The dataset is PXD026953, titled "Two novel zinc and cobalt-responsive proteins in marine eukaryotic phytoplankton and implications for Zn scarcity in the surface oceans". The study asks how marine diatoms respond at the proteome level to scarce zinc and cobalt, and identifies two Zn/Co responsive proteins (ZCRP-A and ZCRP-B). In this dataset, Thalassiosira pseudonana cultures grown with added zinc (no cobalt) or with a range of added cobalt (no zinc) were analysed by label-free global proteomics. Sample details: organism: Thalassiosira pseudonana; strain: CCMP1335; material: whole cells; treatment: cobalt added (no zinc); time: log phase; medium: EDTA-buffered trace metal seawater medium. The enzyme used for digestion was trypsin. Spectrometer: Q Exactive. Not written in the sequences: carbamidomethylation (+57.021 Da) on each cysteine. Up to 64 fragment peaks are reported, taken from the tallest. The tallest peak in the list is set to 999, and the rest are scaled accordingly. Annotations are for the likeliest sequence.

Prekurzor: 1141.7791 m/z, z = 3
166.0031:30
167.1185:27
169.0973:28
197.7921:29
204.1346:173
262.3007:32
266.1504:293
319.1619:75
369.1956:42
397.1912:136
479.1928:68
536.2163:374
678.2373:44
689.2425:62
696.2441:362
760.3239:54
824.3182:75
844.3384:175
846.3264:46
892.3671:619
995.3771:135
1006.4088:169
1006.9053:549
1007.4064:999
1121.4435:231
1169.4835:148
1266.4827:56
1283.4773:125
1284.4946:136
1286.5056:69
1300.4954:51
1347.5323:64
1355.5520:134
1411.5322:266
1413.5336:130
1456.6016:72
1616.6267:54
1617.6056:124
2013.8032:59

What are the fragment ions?
204.1346 → y2
319.1619 → y3
479.1928 → y4
536.2163 → y5
696.2441 → y6
892.3671 → y8
1006.4088 → y9
1169.4835 → y10
1284.4946 → y11
1355.5520 → y12
1456.6016 → y13
1616.6267 → y14
1006.9053 → y18 2+
1300.4954 → y23 2+
824.3182 → b7
995.3771 → b9
1283.4773 → b11
1411.5322 → b12
678.2373 → y6-H2O
1266.4827 → y11-H2O
167.1185 → b2-H2O
760.3239 → b7-CH4SO
1347.5323 → b12-CH4SO
169.0973 → int(PA)
266.1504 → int(PPA)
397.1912 → int(PPAM)
689.2425 → int(PVCGCD)
1007.4064 → y18 2+ M+1

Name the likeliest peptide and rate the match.
IATDM[+15.9949]M[+15.9949]EGNCQQPPAMCTADYNPVCGCDGK
Confidence: 0.99

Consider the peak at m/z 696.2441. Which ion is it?
The ion y6 accounts for m/z 696.2441: the last 6 residues (CGCDGK), charge 1+.

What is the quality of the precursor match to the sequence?
The theoretical value, m/z 1141.7776, yields a relative error of +1.3 ppm.